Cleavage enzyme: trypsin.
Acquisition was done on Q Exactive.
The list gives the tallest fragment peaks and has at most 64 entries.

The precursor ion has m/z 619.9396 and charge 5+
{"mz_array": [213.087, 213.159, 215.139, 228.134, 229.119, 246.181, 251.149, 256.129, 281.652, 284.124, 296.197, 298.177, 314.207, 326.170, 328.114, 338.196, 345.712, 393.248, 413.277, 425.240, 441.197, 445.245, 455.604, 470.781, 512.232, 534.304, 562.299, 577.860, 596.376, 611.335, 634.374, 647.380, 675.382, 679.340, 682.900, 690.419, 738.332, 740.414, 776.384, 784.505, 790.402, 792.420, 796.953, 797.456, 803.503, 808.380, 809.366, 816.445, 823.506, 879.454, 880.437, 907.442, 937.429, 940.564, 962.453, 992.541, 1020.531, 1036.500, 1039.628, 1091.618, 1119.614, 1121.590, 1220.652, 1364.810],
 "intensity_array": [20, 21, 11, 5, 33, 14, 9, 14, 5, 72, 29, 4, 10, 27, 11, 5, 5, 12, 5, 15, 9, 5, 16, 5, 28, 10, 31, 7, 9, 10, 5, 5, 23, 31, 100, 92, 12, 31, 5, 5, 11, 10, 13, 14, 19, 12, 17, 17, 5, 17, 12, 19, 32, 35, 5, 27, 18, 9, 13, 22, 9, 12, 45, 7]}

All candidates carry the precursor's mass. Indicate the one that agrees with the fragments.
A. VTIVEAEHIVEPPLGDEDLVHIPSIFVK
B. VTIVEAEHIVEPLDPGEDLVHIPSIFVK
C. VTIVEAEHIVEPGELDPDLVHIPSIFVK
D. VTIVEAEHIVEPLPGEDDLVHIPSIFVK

It is C, VTIVEAEHIVEPGELDPDLVHIPSIFVK. How many b and y ions match? 15 for A, 15 for B, 20 for C and 15 for D.

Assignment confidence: 99%
Annotation:
246.181	y2+
393.248	y3+
690.419	y6+
345.712	y6++
803.503	y7+
940.564	y8+
470.781	y8++
1039.628	y9+
634.374	y11++
1364.810	y12+
682.900	y12++
455.604	y12+++
740.414	y13++
796.953	y14++
314.207	b3+
413.277	b4+
879.454	b8+
992.541	b9+
1091.618	b10+
1220.652	b11+
296.197	b3-H2O+
213.087	DP internal
213.159	IV internal
215.139	TI internal
229.119	VE internal
251.149	HI internal
284.124	EPG internal
298.177	IPS internal
326.170	VEP internal
328.114	DPD internal
425.240	PDLV internal
441.197	LDPD internal
445.245	PSIF internal
512.232	PGELD internal
562.299	PDLVH internal
675.382	PDLVHI internal
797.456	y14++ 13C